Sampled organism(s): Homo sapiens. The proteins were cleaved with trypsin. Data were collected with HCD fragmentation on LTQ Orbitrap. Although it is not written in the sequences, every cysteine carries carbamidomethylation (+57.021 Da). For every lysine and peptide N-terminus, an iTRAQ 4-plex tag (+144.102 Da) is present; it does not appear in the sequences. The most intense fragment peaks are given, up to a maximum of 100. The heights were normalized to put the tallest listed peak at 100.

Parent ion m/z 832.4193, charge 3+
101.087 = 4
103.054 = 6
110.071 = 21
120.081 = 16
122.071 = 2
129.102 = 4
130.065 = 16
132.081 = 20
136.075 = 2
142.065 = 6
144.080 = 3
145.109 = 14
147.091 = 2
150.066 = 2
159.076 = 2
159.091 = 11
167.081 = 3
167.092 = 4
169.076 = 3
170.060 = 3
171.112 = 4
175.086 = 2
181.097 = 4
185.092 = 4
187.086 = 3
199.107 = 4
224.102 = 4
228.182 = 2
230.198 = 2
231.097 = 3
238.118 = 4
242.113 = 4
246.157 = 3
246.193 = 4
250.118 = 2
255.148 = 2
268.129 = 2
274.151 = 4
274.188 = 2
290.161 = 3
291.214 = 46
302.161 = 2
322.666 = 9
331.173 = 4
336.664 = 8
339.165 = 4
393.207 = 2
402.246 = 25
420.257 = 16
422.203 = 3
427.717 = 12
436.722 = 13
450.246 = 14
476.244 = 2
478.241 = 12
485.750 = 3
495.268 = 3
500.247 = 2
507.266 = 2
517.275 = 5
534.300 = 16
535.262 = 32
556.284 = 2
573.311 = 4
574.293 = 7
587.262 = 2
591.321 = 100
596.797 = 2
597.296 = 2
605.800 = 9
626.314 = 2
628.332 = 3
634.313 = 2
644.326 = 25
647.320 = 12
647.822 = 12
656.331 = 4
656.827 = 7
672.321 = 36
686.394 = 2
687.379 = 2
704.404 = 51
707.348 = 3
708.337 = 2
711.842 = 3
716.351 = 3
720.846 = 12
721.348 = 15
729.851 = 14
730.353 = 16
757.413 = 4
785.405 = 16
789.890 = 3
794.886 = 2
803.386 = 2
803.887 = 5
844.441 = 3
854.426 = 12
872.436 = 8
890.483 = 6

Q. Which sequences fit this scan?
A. EGFGHLSPTGTTEFWLGNEK
Est. probability: 99%
Other possibilities: none close

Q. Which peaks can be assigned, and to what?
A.
- 110.071: imm(H)
- 120.081: imm(F)
- 145.109: intact tag
- 159.076: int(TG)
- 159.091: imm(W)
- 167.081: int(SP-H2O)
- 171.112: int(LG)
- 181.097: int(PT-H2O)
- 185.092: int(SP)
- 199.107: int(PT)
- 231.097: int(TE)
- 246.157: a1
- 274.151: b1
- 274.188: y1-NH3
- 291.214: y1
- 331.173: b2
- 336.664: b5^2
- 393.207: b6^2
- 402.246: y2-H2O
- 420.257: y2
- 427.717: b7-H2O^2
- 436.722: b7^2
- 450.246: a3
- 476.244: b8-H2O^2
- 478.241: b3
- 507.266: a4
- 517.275: y3-NH3
- 534.300: y3
- 535.262: b4
- 573.311: y4-H2O
- 574.293: y4-NH3
- 587.262: int(PTGTTE)
- 591.321: y4
- 605.800: b11-H2O^2
- 644.326: a5
- 656.331: b12-H2O^2
- 672.321: b5
- 686.394: y5-H2O
- 687.379: y5-NH3
- 704.404: y5
- 720.846: b13-H2O^2
- 721.348: b13-H2O^2+i
- 729.851: b13^2
- 730.353: b13^2+i
- 757.413: a6
- 785.405: b6
- 803.386: b14^2
- 803.887: b14^2+i
- 844.441: a7
- 854.426: b7-H2O
- 872.436: b7
- 890.483: y6